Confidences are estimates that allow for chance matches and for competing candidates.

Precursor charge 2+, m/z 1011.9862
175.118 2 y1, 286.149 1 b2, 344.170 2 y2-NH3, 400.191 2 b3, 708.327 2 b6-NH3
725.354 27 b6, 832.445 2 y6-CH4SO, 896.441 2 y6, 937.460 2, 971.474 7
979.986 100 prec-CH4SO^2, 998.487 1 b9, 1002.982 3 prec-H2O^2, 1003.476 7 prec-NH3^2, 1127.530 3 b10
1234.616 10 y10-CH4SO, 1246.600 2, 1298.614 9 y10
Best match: RENPLDSSVEFM[Oxidation]QIWR
Estimated probability: 0.90
Other candidates: -
Modified residues: oxidation on M12 | Molecular formula: C88H135N25O28S | Theoretical neutral mass: 2021.9629 Da | Bond coverage: 6 of 15 | Source protein: Secretagogin (SCGN, O76038) | Position in protein: 100-115 | Organism: Homo sapiens | Residues whose order the peaks leave open: R1-E2, P4-D6, S7-V9, F11-W15

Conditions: The sample under study is from Homo sapiens. Protein digestion was performed with trypsin. Fragmentation type: HCD.